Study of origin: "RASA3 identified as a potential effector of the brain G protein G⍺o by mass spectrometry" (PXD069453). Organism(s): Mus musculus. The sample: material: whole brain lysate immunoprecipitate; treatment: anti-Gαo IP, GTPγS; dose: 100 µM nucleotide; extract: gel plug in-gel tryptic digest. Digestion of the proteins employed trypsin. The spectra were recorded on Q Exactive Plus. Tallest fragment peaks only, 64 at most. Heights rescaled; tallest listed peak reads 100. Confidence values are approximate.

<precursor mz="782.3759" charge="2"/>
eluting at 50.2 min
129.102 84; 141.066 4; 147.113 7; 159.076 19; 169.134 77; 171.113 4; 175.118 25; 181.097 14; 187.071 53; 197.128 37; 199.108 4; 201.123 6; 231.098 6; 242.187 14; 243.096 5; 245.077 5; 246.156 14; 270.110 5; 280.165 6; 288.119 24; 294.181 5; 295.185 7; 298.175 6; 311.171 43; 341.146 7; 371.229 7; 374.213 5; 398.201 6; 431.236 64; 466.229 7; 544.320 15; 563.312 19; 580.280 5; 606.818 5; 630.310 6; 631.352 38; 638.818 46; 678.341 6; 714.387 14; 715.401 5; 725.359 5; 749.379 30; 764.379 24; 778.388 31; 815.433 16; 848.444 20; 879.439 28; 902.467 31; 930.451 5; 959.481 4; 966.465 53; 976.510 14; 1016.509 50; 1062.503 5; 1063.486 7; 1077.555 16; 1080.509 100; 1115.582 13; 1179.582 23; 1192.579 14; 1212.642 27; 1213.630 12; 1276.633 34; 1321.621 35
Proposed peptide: GETPVNSTM(ox)SIGQAR
Confidence: near certain, 99%
PTMs: oxidation on M9
Monoisotopic mass: 1562.7359 Da
Precursor error: +0.9 ppm
Explained intensity: 71%
Bond coverage: 13 of 14
From protein: Guanine nucleotide-binding protein G(I)/G(S)/G(O) subunit gamma-3 (Gng3, P63216)
Position in protein: 3-17
What each peak is:
ion	m/z
y10	1080.509
int(PV-CO)	169.134
y4	431.236
y9	966.465
b2	187.071
y10-CH4SO	1016.509
y12++	638.818
int(PVN)	311.171
y6	631.352
int(PV)	197.128
y12	1276.633
y7	778.388
y9-CH4SO	902.467
y8	879.439
y1	175.118
b3	288.119
y11	1179.582
a2	159.076
y8-CH4SO	815.433
y5	544.320
y2	246.156
int(TP-H2O)	181.097
y7-CH4SO	714.387
y11-CH4SO	1115.582
b5-H2O	466.229
y10-NH3	1063.486
int(TPV)	298.175
int(TPV-H2O)	280.165
y12-NH3++	630.310
int(PVNS)	398.201
int(ET)	231.098
int(SI)	201.123
y10-H2O	1062.503
y12-CH4SO++	606.818
y3	374.213
b3-H2O	270.110
int(IG)	171.113
int(TP)	199.108